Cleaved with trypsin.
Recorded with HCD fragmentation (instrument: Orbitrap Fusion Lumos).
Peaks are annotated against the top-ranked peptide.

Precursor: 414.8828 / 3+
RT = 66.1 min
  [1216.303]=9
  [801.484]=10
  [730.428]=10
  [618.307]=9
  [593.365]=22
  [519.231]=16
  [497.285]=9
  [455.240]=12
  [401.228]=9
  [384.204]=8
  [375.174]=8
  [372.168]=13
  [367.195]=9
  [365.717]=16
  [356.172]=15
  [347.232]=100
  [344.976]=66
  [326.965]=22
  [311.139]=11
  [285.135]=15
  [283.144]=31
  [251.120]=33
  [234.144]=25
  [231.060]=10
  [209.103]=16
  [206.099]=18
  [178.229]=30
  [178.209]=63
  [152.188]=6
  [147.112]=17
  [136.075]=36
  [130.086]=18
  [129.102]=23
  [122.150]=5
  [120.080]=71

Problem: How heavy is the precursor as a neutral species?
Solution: Subtract 1.00728 from the m/z and multiply the result by 3: 1241.627 Da.

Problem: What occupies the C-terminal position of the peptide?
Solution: Lysine [K].

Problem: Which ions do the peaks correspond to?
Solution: 147.112 y1 +K, 234.144 y2 +S, 347.232 y3 +L, 593.365 y5 +FV, 730.428 y6 +H, 365.717 y6++, 401.228 y7++ +A, 129.102 y1-H2O, 130.086 y1-NH3, 251.120 a2, 209.103 internal-AH, 283.144 internal-FY-CO, 285.135 internal-HF, 311.139 internal-FY, 356.172 internal-AHF, 372.168 internal-YAH, 384.204 internal-HFV, 455.240 internal-AHFV, 497.285 internal-HFVL, 519.231 internal-FYAH, 120.080 immonium F, 136.075 immonium Y

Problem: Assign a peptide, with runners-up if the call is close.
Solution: MFYAHFVLSK (0.99)

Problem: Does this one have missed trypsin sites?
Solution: There are none.

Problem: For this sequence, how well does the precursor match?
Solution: A theoretical m/z of 414.8828 puts the error at -0.1 ppm.